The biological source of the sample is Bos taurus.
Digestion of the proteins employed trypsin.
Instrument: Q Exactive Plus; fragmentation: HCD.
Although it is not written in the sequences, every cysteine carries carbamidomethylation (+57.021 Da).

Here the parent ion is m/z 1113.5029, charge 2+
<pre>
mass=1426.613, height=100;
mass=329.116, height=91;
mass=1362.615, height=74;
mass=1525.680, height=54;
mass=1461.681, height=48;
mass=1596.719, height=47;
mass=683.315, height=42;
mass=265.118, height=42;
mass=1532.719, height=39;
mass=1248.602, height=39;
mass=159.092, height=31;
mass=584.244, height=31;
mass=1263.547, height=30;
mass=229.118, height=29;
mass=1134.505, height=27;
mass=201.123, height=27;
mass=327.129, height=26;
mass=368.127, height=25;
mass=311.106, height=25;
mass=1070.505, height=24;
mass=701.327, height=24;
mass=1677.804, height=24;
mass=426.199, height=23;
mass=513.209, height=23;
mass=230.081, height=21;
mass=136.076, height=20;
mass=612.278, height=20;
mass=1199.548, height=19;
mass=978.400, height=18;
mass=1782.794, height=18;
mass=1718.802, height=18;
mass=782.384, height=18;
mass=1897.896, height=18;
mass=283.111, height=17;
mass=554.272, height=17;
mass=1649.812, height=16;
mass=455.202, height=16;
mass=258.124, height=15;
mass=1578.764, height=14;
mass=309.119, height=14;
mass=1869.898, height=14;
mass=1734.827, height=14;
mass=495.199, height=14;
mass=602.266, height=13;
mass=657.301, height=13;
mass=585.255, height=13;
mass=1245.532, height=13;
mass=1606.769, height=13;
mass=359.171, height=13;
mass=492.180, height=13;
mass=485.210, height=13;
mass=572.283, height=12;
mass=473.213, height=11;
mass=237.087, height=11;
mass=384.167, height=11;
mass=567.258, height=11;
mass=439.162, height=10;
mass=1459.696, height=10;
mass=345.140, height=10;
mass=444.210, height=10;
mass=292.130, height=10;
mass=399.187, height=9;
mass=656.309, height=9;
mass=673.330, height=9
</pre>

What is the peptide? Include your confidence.
  VEGGTWAVYERPNFAGYM(+15.99)Y 99%

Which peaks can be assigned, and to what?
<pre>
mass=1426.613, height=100 y11;
mass=329.116, height=91 y2;
mass=1362.615, height=74 y11-64;
mass=1525.680, height=54 y12;
mass=1461.681, height=48 y12-64;
mass=1596.719, height=47 y13;
mass=683.315, height=42 b7-18;
mass=265.118, height=42 y2-64;
mass=1532.719, height=39 y13-64;
mass=1248.602, height=39 b11;
mass=159.092, height=31 imm. W;
mass=584.244, height=31 none;
mass=1263.547, height=30 y10;
mass=229.118, height=29 b2;
mass=1134.505, height=27 y9;
mass=201.123, height=27 a2;
mass=327.129, height=26 none;
mass=368.127, height=25 int GYM(+15.99);
mass=311.106, height=25 y2-18;
mass=1070.505, height=24 y9-64;
mass=701.327, height=24 b7;
mass=1677.804, height=24 b15;
mass=426.199, height=23 b5-18;
mass=513.209, height=23 none;
mass=230.081, height=21 none;
mass=136.076, height=20 imm. Y;
mass=612.278, height=20 b6-18;
mass=1199.548, height=19 y10-64;
mass=978.400, height=18 y8;
mass=1782.794, height=18 y14;
mass=1718.802, height=18 y14-64;
mass=782.384, height=18 b8-18;
mass=1897.896, height=18 b17;
mass=283.111, height=17 none;
mass=554.272, height=17 none;
mass=1649.812, height=16 a15;
mass=455.202, height=16 none;
mass=258.124, height=15 int WA;
mass=1578.764, height=14 a14;
mass=309.119, height=14 none;
mass=1869.898, height=14 a17;
mass=1734.827, height=14 b16;
mass=495.199, height=14 none;
mass=602.266, height=13 none;
mass=657.301, height=13 none;
mass=585.255, height=13 none;
mass=1245.532, height=13 y10-18;
mass=1606.769, height=13 b14;
mass=359.171, height=13 int TWA;
mass=492.180, height=13 y3;
mass=485.210, height=13 none;
mass=572.283, height=12 none;
mass=473.213, height=11 none;
mass=237.087, height=11 none;
mass=384.167, height=11 none;
mass=567.258, height=11 none;
mass=439.162, height=10 int AGYM(+15.99);
mass=1459.696, height=10 b13;
mass=345.140, height=10 int EGGT;
mass=444.210, height=10 b5;
mass=292.130, height=10 int AGY;
mass=399.187, height=9 none;
mass=656.309, height=9 none;
mass=673.330, height=9 b12^2
</pre>